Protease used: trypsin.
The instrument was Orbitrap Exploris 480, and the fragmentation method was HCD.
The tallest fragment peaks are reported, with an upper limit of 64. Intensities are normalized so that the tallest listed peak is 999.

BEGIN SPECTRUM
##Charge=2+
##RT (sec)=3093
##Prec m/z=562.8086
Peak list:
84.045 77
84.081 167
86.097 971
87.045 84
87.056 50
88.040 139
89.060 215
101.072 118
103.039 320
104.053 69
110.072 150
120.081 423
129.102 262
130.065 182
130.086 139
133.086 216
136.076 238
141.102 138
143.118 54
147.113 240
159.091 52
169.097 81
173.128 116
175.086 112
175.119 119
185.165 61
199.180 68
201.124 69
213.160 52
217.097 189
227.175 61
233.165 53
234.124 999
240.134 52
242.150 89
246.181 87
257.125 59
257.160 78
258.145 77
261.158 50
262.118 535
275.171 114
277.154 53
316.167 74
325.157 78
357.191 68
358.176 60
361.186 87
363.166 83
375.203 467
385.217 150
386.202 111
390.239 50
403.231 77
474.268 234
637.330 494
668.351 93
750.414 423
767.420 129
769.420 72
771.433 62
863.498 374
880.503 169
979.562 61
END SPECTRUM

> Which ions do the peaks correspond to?
147.113  y1 +K
275.171  y2 +Q
403.231  y3 +Q
474.268  y4 +A
637.330  y5 +Y
750.414  y6 +I
863.498  y7 +L
262.118  b2 +NF
375.203  b3 +L
129.102  y1-H2O
130.086  y1-NH3
257.160  y2-H2O
258.145  y2-NH3
385.217  y3-H2O
386.202  y3-NH3
357.191  b3-H2O
358.176  b3-NH3
87.056  a1
234.124  a2
199.180  int(LI-CO)
227.175  int(LI)
233.165  int(FL-CO)
257.125  int(QQ)
261.158  int(FL)
277.154  int(IY)
363.166  int(YAQ)
390.239  int(LIY)
84.045  imm. Q-NH3
84.081  imm. K-NH3
86.097  imm. L/I
101.072  imm. Q
120.081  imm. F
136.076  imm. Y

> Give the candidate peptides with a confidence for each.
NFLIYAQQK (99%)

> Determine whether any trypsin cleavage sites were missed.
Missed cleavages: none.